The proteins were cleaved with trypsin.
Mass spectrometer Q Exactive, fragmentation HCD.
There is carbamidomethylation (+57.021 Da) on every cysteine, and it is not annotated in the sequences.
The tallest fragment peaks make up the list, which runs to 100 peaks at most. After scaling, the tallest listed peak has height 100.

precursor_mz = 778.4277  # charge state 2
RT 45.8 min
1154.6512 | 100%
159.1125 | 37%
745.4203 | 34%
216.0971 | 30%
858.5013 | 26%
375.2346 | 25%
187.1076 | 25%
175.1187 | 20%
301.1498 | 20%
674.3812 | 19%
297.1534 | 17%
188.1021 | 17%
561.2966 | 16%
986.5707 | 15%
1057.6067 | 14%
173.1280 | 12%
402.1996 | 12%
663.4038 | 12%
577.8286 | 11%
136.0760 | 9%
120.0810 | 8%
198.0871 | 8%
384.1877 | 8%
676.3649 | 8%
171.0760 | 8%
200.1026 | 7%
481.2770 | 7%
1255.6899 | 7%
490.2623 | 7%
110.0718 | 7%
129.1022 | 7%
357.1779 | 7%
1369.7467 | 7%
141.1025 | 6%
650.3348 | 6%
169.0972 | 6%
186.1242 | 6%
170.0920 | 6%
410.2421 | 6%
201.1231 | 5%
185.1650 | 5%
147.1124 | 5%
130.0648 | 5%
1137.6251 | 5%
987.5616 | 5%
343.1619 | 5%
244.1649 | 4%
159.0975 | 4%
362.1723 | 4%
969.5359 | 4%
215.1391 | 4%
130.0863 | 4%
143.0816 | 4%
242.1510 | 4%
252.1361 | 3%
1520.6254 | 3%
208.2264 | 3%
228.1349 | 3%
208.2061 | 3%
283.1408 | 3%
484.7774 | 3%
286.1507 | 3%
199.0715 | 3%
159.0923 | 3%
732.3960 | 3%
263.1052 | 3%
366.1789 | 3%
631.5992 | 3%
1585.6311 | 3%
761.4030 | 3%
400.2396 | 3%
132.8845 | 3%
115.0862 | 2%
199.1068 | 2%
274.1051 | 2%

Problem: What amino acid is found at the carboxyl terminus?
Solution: Arginine [R].

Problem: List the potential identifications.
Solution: SVNTPAQLALADSLR
How sure: firm, 99%

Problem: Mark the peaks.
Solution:
159.1125 → a(2)
169.0972 → b(2)-H2O
173.1280 → internal SL-CO
175.1187 → y(1)
187.1076 → b(2)
188.1021 → internal NT-CO
198.0871 → internal NT-H2O
199.1068 → internal TP
200.1026 → internal AQ
201.1231 → internal SL
216.0971 → internal NT
242.1510 → internal QL
274.1051 → internal ADS
283.1408 → b(3)-H2O
297.1534 → internal PAQ
301.1498 → b(3)
375.2346 → y(3)
384.1877 → b(4)-H2O
402.1996 → b(4)
410.2421 → internal PAQL
481.2770 → internal PAQLA
484.7774 → y(9)-H2O(2+)
490.2623 → y(4)
561.2966 → y(5)
577.8286 → y(11)(2+)
674.3812 → y(6)
676.3649 → y(13)-H2O(2+)
745.4203 → y(7)
858.5013 → y(8)
969.5359 → y(9)-NH3
986.5707 → y(9)
1057.6067 → y(10)
1137.6251 → y(11)-NH3
1154.6512 → y(11)
1255.6899 → y(12)
1369.7467 → y(13)